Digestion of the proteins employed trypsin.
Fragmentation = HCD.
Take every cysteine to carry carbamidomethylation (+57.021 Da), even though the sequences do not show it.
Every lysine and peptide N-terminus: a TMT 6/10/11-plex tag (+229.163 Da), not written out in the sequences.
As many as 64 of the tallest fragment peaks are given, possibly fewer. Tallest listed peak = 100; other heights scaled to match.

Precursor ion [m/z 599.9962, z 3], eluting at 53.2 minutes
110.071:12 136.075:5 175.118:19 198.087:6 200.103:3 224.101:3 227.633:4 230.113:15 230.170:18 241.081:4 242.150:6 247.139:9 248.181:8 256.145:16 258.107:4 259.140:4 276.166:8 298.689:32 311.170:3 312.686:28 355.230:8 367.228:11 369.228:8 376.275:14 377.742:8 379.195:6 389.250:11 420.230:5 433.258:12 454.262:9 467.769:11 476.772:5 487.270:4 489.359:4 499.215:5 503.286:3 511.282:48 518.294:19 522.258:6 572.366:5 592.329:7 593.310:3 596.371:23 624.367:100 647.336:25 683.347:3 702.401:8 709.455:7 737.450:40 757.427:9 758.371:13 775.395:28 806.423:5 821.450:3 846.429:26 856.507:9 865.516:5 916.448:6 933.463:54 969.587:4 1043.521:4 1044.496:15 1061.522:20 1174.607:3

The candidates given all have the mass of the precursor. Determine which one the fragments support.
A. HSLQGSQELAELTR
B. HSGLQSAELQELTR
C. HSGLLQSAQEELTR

HSGLLQSAQEELTR, labeled C. Matched b and y fragment ions: 9 for A, 13 for B and 22 for C.

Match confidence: fairly high, 90%
Assigned peaks:
Imm-H: 110.071
y1: 175.118
internal-AQ: 200.103
b2^2+: 227.633
internal-QE-CO: 230.113
cleaved tag: 230.170
internal-LQ: 242.150
b3-H2O^2+: 247.139
b3^2+: 256.145
internal-QE: 258.107
y2-NH3: 259.140
y2: 276.166
b4^2+: 312.686
b1: 367.228
b5^2+: 369.228
y6-H2O^2+: 379.195
y3: 389.250
b6^2+: 433.258
b2: 454.262
b7-H2O^2+: 467.769
b7^2+: 476.772
b8-H2O^2+: 503.286
b3: 511.282
y4: 518.294
y9-H2O^2+: 522.258
a4: 596.371
b4: 624.367
y5: 647.336
a5: 709.455
b5: 737.450
y6-NH3: 758.371
y6: 775.395
y7: 846.429
b6: 865.516
y8: 933.463
y9-H2O: 1043.521
y9-NH3: 1044.496
y9: 1061.522
y10: 1174.607